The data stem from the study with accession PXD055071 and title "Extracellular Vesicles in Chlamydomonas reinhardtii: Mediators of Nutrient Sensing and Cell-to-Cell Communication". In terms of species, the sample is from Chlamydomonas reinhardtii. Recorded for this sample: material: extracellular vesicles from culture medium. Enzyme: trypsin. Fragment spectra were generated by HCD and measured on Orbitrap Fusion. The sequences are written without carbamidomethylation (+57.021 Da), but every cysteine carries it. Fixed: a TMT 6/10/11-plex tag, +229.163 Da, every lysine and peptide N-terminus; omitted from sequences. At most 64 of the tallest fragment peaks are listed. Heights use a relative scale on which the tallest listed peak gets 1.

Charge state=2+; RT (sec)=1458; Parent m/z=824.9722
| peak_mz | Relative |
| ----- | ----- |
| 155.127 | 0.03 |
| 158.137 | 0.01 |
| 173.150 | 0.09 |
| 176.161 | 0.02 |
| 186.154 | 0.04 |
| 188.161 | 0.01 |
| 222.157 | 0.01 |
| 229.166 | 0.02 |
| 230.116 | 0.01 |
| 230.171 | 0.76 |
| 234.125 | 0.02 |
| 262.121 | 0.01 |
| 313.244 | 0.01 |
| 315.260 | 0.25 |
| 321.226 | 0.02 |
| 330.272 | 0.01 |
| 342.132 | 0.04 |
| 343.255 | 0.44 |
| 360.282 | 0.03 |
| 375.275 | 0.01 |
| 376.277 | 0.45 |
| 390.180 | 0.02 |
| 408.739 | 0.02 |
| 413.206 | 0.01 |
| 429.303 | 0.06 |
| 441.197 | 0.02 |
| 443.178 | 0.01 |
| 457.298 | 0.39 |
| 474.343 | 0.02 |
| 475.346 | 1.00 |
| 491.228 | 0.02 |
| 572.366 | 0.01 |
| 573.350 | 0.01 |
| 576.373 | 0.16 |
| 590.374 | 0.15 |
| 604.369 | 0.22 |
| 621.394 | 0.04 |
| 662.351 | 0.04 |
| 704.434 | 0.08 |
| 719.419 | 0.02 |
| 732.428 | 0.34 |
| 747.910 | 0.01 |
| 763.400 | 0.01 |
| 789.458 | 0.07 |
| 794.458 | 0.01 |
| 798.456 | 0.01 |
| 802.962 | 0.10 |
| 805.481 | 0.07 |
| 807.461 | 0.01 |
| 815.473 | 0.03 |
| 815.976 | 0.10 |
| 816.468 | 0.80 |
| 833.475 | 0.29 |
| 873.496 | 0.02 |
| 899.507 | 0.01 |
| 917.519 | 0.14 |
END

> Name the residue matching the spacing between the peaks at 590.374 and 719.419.
Between the peaks lies a gap of 129.045, matching glutamate (E), for which the residue mass is 129.043.

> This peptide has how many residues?
It has 10 residues.

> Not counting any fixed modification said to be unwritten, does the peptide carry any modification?
No, none.

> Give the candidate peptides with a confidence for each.
LNFQTPEDVK
P(correct): 99%
Next best: n/a

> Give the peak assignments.
- int. QT, 230.116
- intact tag, 230.171
- int. NF-CO, 234.125
- int. NF, 262.121
- a1, 315.260
- int. PED, 342.132
- b1, 343.255
- y1, 376.277
- int. NFQ, 390.180
- y5 2+, 408.739
- a2, 429.303
- int. PEDV, 441.197
- int. TPED, 443.178
- b2, 457.298
- y2, 475.346
- int. NFQT, 491.228
- y3-H2O, 572.366
- y3-NH3, 573.350
- a3, 576.373
- y3, 590.374
- b3, 604.369
- a4, 704.434
- y4, 719.419
- b4, 732.428
- y5-H2O, 798.456
- a5, 805.481
- b5-H2O, 815.473
- precursor-H2O 2+, 815.976
- y5, 816.468
- b5, 833.475
- y6-H2O, 899.507
- y6, 917.519

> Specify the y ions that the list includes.
y1, y2, y3, y4, y5 and y6.

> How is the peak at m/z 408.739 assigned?
The peak at m/z 408.739 is the ion y5 2+, which here means the last 5 residues (PEDVK), charge 2+.